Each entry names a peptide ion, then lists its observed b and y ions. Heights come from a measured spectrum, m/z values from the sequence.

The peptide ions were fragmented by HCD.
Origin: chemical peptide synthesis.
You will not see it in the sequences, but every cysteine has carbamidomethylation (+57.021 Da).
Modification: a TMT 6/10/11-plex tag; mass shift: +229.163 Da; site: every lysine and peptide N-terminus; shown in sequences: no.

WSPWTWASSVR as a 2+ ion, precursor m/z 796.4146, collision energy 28
175.119,49 y1
274.187,5 y2
361.219,7 y3
416.250,100 b1
448.251,7 y4
503.282,98 b2
519.289,8 y5
588.793,4 y10^2
705.368,8 y6
786.414,8 b4
887.461,10 b5
992.495,2 y8
1073.541,5 b6
1089.548,35 y9
1144.578,5 b7
1176.580,28 y10
1231.610,3 b8
1417.710,3 b10

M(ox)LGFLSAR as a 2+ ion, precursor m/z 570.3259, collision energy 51
175.119,100 y1
246.156,21 y2
333.188,10 y3
377.206,10 b1
446.272,9 y4
490.290,3 b2
547.311,8 b3
593.341,6 y5
650.362,23 y6
694.380,3 b4
763.446,15 y7

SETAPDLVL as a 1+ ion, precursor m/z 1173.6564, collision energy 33
317.202,11 b1
446.245,33 b2
547.292,62 b3
556.334,6 y5
618.330,100 b4
715.382,3 b5
830.409,95 b6
943.493,45 b7
1042.562,37 b8

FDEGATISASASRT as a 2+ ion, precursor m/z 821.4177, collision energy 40
120.066,2 y1
276.167,9 y2
363.199,6 y3
377.239,36 b1
434.236,9 y4
492.266,100 b2
521.268,10 y5
592.305,10 y6
621.308,28 b3
678.330,34 b4
679.337,21 y7
749.367,62 b5
761.889,12 b13^2
792.421,15 y8
850.414,72 b6
893.469,8 y9
963.498,17 b7
964.506,9 y10
1021.527,27 y11
1050.531,20 b8
1121.568,6 b9
1150.570,41 y12
1208.600,5 b10
1265.597,11 y13
1366.669,6 b12

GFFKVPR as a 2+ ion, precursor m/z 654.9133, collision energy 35
175.119,46 y1
272.172,59 y2
287.192,36 b1
371.240,19 y3
434.260,32 b2
469.797,44 b4^2
519.331,100 b5^2
581.328,15 b3
728.498,8 y4
875.566,20 y5
938.586,32 b4
1022.635,12 y6
1037.655,23 b5

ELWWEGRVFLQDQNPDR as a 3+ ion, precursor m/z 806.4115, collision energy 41
175.119,100 y1
359.213,56 b1
387.199,22 y3
472.297,56 b2
501.242,10 y4
593.814,13 b7^2
629.300,78 y5
643.348,6 b8^2
658.376,66 b3
716.882,17 b9^2
722.868,26 y12^2
744.327,17 y6
773.424,14 b10^2
837.454,17 b11^2
844.456,36 b4
872.386,20 y7
894.967,51 b12^2
958.996,10 b13^2
973.498,28 b5
985.470,25 y8
1016.018,9 b14^2
1030.011,16 y16^2
1030.520,26 b6
1132.538,48 y9
1231.607,25 y10

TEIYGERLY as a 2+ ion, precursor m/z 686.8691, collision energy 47
182.081,6 y1
295.165,4 y2
331.218,21 b1
451.266,9 y3
460.260,100 b2
573.345,46 b3
637.330,11 y5
736.408,17 b4
793.429,14 b5
800.394,5 y6
913.478,5 y7
922.472,9 b6
1042.520,2 y8

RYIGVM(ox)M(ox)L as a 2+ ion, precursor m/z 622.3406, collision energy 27
132.102,7 y1
279.137,57 y2
386.271,20 b1
409.758,14 b5^2
426.173,44 y3
483.276,61 b6^2
556.793,100 b7^2
662.419,34 b3
695.347,11 y6
818.509,28 b5
965.544,20 b6